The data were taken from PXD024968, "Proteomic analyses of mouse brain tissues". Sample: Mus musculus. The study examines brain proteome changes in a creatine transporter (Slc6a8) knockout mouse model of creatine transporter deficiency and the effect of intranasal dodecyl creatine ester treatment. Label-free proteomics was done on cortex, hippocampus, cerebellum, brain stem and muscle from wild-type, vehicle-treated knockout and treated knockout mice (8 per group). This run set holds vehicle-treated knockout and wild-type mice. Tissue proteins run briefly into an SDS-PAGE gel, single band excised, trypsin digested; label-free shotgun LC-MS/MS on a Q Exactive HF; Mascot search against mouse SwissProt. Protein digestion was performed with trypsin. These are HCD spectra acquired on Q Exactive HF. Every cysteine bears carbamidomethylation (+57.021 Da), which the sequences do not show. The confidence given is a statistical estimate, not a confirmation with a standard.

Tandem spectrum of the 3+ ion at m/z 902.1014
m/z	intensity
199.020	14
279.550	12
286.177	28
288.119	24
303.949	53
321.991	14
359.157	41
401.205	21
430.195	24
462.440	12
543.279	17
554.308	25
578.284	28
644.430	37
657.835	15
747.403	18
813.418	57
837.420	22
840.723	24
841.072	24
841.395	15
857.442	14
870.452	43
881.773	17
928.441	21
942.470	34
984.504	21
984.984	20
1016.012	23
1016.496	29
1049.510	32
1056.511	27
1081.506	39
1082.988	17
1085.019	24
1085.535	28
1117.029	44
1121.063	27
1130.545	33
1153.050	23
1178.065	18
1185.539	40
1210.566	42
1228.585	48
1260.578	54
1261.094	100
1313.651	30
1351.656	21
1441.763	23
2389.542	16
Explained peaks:
813.42: y7
1260.58: y22(2+)
1228.59: y22-CH4SO(2+)
1117.03: y19(2+)
359.16: int TDAA
1185.54: y10
1081.51: y18(2+)
942.47: y16(2+)
1313.65: y11
286.18: b3
1056.51: y9
554.31: y4
288.12: int TDA
1016.01: y17(2+)
1441.76: y12
401.21: b4
928.44: y8
543.28: b6
First choice: AITDAAMM(+15.99)AEELKKEQDTSAHLER, strong; else AITDAAM(+15.99)MAEELKKEQDTSAHLER, very weak
The doubt is over which residue is modified.
Modified residues: oxidation on M8 | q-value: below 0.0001